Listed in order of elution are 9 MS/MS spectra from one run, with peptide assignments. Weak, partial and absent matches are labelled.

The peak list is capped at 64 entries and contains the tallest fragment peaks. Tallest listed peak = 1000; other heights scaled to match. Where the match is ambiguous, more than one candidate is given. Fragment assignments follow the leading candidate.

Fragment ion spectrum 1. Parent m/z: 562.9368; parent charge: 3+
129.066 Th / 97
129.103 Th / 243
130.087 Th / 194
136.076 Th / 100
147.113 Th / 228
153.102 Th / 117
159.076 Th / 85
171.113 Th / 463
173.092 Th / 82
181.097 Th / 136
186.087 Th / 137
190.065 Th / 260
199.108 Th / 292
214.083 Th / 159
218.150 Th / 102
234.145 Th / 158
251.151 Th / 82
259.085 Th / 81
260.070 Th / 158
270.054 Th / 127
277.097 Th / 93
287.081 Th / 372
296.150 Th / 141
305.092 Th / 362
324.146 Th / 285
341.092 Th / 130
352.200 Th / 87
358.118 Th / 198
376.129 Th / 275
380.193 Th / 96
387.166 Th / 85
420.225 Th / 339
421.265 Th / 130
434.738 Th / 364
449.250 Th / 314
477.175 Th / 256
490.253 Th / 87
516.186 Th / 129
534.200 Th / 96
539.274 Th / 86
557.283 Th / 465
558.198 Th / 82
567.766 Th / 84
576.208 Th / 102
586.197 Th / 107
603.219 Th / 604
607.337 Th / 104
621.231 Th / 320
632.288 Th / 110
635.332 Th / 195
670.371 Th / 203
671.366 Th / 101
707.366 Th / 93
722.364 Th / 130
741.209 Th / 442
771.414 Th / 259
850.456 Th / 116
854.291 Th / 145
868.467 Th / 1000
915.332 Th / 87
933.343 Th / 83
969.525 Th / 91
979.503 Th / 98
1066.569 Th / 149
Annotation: y1-H2O 129.103, y1-NH3 130.087, y1 147.113, internal SA 159.076, internal PT-CO 171.113, internal AT 173.092, internal PT-H2O 181.097, a1 190.065, internal PT 199.108, y2 234.145, internal IH 251.151, a2 277.097, b2-H2O 287.081, internal HW-CO 296.150, b2 305.092, internal HW 324.146, internal TIH 352.200, b3-H2O 358.118, b3 376.129, y3 420.225, y7++ 434.738, internal PTIH 449.250, b4 477.175, b5-H2O 516.186, b5 534.200, y4-H2O 539.274, y4 557.283, b6-H2O 603.219, b6 621.231, internal PTIHW 635.332, y5 670.371, internal PTIHWS 722.364, y6 771.414, y7-H2O 850.456, y7 868.467, y8 969.525, y9 1066.569
Peptide call: (cam)-C(cam)SATGSPTPTIHWSK [moderate, 75%]

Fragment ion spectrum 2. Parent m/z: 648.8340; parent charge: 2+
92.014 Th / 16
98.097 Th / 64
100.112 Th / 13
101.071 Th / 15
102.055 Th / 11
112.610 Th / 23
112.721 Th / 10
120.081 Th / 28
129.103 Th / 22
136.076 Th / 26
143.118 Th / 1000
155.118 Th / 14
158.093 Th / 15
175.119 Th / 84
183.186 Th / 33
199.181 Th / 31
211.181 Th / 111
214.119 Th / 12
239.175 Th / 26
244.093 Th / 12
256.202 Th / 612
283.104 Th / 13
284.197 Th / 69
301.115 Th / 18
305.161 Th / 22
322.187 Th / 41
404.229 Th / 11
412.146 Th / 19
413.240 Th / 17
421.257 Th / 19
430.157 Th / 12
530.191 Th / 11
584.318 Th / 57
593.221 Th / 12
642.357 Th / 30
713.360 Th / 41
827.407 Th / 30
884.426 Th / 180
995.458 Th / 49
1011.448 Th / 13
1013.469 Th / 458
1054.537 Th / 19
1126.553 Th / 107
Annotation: immonium E 102.055, immonium F 120.081, immonium Y 136.076, a1 143.118, y1-NH3 158.093, y1 175.119, internal NE 244.093, a2 256.202, internal EGN-H2O 283.104, b2 284.197, internal EGN 301.115, y2-NH3 305.161, y2 322.187, y3-NH3 404.229, b3 413.240, y3 421.257, internal EGNE 430.157, y4 584.318, y6 827.407, y7 884.426, y8-H2O 995.458, y8 1013.469, y9 1126.553
Peptide call: (cam)-LIEGNEYVFR [high, 90%]
PTMs: carbamidomethylation on the N-terminus; Precursor error: +1.9 ppm; Matched intensity: 84%; Cleavages seen: 8 of 9

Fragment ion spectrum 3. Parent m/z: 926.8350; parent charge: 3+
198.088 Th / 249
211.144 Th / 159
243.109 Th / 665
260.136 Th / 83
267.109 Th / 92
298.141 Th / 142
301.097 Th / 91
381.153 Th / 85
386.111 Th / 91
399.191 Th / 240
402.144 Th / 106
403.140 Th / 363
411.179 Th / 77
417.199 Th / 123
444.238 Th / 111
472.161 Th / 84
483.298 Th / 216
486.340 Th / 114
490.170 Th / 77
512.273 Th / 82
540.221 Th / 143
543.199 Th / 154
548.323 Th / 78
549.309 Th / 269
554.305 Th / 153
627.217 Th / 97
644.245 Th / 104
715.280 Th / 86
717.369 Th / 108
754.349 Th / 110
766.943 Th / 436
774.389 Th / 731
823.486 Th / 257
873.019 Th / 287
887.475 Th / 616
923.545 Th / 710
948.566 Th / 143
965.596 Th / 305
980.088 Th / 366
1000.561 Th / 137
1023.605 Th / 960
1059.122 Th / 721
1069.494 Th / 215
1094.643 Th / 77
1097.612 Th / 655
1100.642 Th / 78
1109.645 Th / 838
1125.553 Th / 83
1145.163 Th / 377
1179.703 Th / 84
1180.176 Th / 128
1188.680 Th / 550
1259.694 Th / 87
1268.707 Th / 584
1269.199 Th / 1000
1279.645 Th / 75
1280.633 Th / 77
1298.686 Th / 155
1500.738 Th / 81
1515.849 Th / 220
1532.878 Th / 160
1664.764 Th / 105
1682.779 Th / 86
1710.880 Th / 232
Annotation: internal LP 211.144, b2 243.109, b3-NH3 386.111, b3 403.140, b4-H2O 472.161, y8++ 483.298, y4 486.340, b4 490.170, b5-H2O 543.199, b6-H2O 644.245, b7-H2O 715.280, y13++ 766.943, y14++ 823.486, y15++ 873.019, y16++ 923.545, y8-NH3 948.566, y8 965.596, y17++ 980.088, y18++ 1023.605, y19++ 1059.122, y20-H2O++ 1100.642, y20++ 1109.645, y21++ 1145.163, y22-NH3++ 1180.176, y22++ 1188.680, y23-H2O++ 1259.694, y13-NH3 1515.849, y13 1532.878
Peptide call: (cam)-GQC(cam)SATASLTVLPLVEEPPREVVLR [low, 60%]

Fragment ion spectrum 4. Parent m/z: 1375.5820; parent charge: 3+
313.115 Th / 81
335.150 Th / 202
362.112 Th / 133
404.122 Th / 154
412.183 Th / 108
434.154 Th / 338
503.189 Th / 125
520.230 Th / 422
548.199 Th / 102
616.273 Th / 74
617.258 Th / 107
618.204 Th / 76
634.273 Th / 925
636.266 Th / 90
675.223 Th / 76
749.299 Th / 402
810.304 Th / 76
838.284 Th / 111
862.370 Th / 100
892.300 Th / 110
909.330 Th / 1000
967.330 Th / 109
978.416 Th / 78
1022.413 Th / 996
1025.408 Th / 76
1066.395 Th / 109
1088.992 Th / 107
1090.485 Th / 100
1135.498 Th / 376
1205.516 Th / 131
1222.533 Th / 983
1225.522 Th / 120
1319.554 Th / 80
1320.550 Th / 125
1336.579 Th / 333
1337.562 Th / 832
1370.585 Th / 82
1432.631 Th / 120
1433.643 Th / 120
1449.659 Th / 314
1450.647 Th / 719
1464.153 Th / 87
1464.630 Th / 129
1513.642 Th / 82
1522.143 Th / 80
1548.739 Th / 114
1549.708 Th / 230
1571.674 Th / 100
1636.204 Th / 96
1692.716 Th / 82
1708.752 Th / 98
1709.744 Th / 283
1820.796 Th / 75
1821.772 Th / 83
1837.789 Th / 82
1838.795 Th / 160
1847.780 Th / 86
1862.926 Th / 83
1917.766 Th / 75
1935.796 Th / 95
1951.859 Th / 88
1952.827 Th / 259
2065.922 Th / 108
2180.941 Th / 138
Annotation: y2 335.150, internal C(cam)NS 362.112, internal NEC(cam) 404.122, b3 434.154, internal NEC(cam)V 503.189, y4 520.230, b4 548.199, b5-NH3 618.204, y5 634.273, b6-NH3 675.223, y6 749.299, b7-NH3 838.284, y7-NH3 892.300, y7 909.330, b8-NH3 967.330, y8 1022.413, b9-NH3 1066.395, y9 1135.498, y10-NH3 1205.516, y10 1222.533, y11-H2O 1319.554, y11-NH3 1320.550, y11 1337.562, y12-H2O 1432.631, y12-H2O iso1 1433.643, y12 1450.647, y25++ 1464.153, y13 1549.708, y14-NH3 1692.716, y29-NH3++ 1708.752, y14 1709.744, y15-H2O 1820.796, y15-NH3 1821.772, y32-NH3++ 1837.789, y15 1838.795, y16-NH3 1935.796, y16 1952.827, y17 2065.922, y18 2180.941
Peptide call: C(cam)IC(cam)NSGYEVDSTGKNC(cam)VDINEC(cam)VLN(deam)SLLC(cam)DNGQC(cam)R [high, 95%]
PTMs: carbamidomethylation on C1, carbamidomethylation on C3, carbamidomethylation on C16, carbamidomethylation on C22, deamidation on N25, carbamidomethylation on C29 and carbamidomethylation on C34; Precursor error: +3.2 ppm; Matched intensity: 79%; Cleavages seen: 19 of 34

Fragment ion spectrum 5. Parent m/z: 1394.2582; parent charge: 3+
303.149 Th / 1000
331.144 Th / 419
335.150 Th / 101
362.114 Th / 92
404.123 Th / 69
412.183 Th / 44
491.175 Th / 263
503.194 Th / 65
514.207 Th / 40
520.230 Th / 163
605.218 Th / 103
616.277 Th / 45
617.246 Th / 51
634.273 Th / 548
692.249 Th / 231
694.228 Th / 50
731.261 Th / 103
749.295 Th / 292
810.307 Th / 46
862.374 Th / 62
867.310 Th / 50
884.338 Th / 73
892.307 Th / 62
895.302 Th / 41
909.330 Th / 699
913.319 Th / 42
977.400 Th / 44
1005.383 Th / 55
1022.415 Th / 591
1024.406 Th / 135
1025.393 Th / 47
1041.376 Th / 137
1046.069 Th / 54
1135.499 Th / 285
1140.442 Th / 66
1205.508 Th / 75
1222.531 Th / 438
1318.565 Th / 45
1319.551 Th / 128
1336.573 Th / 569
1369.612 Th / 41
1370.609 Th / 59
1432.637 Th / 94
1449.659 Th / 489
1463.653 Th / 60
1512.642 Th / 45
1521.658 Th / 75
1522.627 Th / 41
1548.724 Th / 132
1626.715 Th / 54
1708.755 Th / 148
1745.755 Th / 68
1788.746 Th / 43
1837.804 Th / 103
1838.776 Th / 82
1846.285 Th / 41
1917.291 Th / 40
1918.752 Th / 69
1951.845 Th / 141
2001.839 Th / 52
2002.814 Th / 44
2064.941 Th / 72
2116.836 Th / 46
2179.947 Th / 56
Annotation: a2 303.149, b2 331.144, y2 335.150, internal C(cam)NS 362.114, internal NEC(cam) 404.123, b3 491.175, internal NEC(cam)V 503.194, y4 520.230, b4 605.218, y5-NH3 617.246, y5 634.273, b5 692.249, b6-H2O 731.261, y6 749.295, y7-NH3 892.307, b7-NH3 895.302, y7 909.330, y8-NH3 1005.383, y8 1022.415, b8 1041.376, y9 1135.499, b9 1140.442, y10-NH3 1205.508, y10 1222.531, y11-H2O 1318.565, y11-NH3 1319.551, y11 1336.573, y23++ 1369.612, y12-NH3 1432.637, y12 1449.659, y25++ 1463.653, y26-NH3++ 1512.642, y13 1548.724, y28-NH3++ 1626.715, y14 1708.755, y15 1837.804, y33-NH3++ 1917.291, y16 1951.845, y17 2064.941, b18 2116.836, y18 2179.947
Peptide call: (cam)-C(cam)IC(cam)NSGYEVDSTGKNC(cam)VDINEC(cam)VLNSLLC(cam)DNGQC(cam)R [moderate, 75%]

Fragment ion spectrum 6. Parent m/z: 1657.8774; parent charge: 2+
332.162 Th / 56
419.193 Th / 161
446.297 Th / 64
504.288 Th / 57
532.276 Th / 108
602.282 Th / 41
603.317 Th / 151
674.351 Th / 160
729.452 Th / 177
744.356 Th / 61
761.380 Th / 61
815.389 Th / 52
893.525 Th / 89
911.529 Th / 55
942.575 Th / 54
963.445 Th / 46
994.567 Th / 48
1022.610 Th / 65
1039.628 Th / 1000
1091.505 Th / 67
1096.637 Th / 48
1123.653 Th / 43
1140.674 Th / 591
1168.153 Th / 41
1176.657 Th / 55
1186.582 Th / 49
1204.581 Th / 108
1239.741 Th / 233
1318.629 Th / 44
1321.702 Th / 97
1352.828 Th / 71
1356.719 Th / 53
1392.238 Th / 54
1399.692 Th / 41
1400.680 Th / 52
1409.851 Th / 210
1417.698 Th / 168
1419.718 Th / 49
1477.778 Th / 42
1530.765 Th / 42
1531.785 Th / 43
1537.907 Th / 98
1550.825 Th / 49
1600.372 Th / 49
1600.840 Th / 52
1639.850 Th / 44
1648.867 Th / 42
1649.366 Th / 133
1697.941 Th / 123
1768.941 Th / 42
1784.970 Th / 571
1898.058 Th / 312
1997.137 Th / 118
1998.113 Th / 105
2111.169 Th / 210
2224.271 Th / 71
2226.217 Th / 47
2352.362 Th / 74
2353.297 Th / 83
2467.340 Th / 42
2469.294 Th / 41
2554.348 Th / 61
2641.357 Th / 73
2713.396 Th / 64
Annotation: b4 419.193, y4 446.297, b5 532.276, b6 603.317, b7 674.351, y7 729.452, b8 761.380, y9 942.575, b10 963.445, y10-NH3 1022.610, y10 1039.628, b11 1091.505, y11-NH3 1123.653, y11 1140.674, y22-NH3++ 1168.153, y22++ 1176.657, b12-H2O 1186.582, b12 1204.581, y12 1239.741, b13 1318.629, y13 1352.828, y26++ 1356.719, y27++ 1392.238, b14-H2O 1399.692, b14-NH3 1400.680, y14 1409.851, b14 1417.698, b15 1530.765, y15 1537.907, y30++ 1550.825, y31++ 1600.372, parent-H2O++ 1648.867, parent-NH3++ 1649.366, y16 1697.941, y17 1784.970, y18 1898.058, y19 1997.137, y20 2111.169, y21 2224.271, y23 2467.340, y24 2554.348
Peptide call: DVFGLAASSDQLNVISC(cam)QGLVTPGRP(ox)GISLVK [moderate, 70%]

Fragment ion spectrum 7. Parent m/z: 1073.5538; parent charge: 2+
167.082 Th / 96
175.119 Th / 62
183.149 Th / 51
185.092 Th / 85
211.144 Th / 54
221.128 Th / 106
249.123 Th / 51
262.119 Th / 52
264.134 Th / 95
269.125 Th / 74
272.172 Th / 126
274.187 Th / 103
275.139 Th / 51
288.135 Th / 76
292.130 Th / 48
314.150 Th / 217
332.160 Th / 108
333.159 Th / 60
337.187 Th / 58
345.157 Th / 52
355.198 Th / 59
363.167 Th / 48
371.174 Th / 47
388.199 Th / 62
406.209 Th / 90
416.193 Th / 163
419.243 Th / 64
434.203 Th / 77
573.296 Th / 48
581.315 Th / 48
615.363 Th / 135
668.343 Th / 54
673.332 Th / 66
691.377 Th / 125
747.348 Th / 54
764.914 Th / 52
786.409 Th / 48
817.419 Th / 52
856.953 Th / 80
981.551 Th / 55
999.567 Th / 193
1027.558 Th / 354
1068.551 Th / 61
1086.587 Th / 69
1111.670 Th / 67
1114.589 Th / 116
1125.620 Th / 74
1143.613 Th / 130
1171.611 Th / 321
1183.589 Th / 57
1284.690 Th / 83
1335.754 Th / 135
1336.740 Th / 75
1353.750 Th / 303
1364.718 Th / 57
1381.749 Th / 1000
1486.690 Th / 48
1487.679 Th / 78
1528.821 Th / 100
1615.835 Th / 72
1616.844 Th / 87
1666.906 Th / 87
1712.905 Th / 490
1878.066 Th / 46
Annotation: internal PS-H2O 167.082, y1 175.119, internal PL-CO 183.149, internal PS 185.092, internal PL 211.144, a2 221.128, b2 249.123, internal FGG 262.119, y2 272.172, b3-H2O 288.135, internal PSF-H2O 314.150, internal PSF 332.160, b4-H2O 345.157, internal PLGS 355.198, b4 363.167, a5 406.209, b5-H2O 416.193, y3 419.243, b5 434.203, y5 615.363, y13++ 691.377, b8-H2O 747.348, y14++ 764.914, y7 817.419, y16++ 856.953, y9 1027.558, y10 1114.589, y11 1171.611, y12 1284.690, y13-NH3 1364.718, y13 1381.749, y14 1528.821, y15 1615.835, y15 iso1 1616.844, y16 1712.905
Peptide call: TFGGAPSFPLGSPLS(fo)SPVFPR [low, 45%]; else TFGGAPSFPLGSPLSS(fo)PVFPR [low, 45%]
Localization is not certain.

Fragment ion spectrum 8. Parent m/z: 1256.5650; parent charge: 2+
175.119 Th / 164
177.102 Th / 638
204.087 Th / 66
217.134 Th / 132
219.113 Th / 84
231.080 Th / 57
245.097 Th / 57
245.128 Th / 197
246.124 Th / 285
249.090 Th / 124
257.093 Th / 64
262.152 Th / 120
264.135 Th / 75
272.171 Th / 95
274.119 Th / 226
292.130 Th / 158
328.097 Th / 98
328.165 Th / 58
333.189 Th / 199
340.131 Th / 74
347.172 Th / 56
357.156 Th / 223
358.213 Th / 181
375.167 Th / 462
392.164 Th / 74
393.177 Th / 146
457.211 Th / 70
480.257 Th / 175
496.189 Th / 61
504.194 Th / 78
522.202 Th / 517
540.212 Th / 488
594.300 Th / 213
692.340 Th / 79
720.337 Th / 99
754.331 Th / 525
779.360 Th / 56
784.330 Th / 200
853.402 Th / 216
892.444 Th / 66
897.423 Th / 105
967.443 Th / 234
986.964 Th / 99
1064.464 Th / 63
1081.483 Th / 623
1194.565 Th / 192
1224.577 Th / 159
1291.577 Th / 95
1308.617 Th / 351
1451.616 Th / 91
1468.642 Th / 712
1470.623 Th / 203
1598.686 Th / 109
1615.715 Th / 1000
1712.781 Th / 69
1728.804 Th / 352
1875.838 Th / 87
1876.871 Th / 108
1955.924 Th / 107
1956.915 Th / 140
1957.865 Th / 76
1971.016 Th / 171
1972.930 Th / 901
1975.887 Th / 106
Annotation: y1 175.119, a1 177.102, internal FA 219.113, internal TM(ox)-H2O 231.080, internal M(ox)P 245.097, y2-NH3 245.128, internal TM(ox) 249.090, y2 262.152, a2 264.135, b2-H2O 274.119, b2 292.130, internal NNV 328.165, y3 333.189, internal PFL 358.213, b3-H2O 375.167, internal M(ox)PF 392.164, b3 393.177, y4 480.257, b4-H2O 522.202, b4 540.212, y5 594.300, b6-CH4SO 720.337, y6 754.331, internal PFLFC(cam)N 779.360, b6 784.330, y7 853.402, b7 897.423, y8 967.443, y16++ 986.964, y9-NH3 1064.464, y9 1081.483, y10 1194.565, y11-NH3 1291.577, y11 1308.617, y12-NH3 1451.616, y12 1468.642, y13-NH3 1598.686, y13 1615.715, y14 1728.804, y16 1972.930
Peptide call: (cam)-FSTM(ox)PFLFC(cam)NINNVC(cam)NFASR [moderate, 75%]

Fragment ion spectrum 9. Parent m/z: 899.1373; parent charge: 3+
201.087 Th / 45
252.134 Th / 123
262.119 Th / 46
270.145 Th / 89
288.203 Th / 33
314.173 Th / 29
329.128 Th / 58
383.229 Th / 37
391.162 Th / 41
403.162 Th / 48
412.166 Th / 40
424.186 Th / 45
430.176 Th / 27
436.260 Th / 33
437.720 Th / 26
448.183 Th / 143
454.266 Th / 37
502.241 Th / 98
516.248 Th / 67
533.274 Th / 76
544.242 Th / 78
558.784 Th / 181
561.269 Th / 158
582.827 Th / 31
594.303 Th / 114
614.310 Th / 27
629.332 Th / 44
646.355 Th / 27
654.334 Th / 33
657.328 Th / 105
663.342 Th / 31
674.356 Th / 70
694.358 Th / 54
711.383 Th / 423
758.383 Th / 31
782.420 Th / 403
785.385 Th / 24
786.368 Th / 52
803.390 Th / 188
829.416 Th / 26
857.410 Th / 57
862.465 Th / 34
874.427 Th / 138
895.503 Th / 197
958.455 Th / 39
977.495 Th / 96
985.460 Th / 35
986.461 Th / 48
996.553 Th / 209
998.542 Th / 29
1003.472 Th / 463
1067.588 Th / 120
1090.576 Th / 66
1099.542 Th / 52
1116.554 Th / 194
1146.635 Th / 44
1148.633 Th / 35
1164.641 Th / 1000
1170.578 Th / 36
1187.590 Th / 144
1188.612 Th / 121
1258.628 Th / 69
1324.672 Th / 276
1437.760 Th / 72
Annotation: internal EA 201.087, internal PAT-H2O 252.134, b2 262.119, internal PAT 270.145, y2 288.203, internal LEA 314.173, internal C(cam)PA 329.128, internal PATL 383.229, b3 391.162, internal PYY 424.186, b4-H2O 430.176, b4 448.183, internal PATLA 454.266, a5 533.274, b5 561.269, y10++ 582.827, a6 646.355, y11-NH3++ 654.334, b6 674.356, y5-NH3 694.358, y5 711.383, y6 782.420, b7-H2O 785.385, b7 803.390, b8 874.427, y7 895.503, b9-H2O 985.460, y8 996.553, b9 1003.472, y9 1067.588, b10 1116.554, y10-H2O 1146.635, y10 1164.641, b11 1187.590, b12 1258.628, y11 1324.672, y12 1437.760
Peptide call: (cam)-FGEGLLEAELAALC(cam)PATLAPYYLR [low, 45%]

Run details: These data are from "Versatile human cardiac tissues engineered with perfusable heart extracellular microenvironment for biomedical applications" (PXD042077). The biological source of the sample is Sus scrofa domesticus. Conditions of this sample: material: decellularized heart extracellular matrix hydrogel. The digestion used trypsin. Fragmentation was carried out by HCD, with Q Exactive HF as the instrument.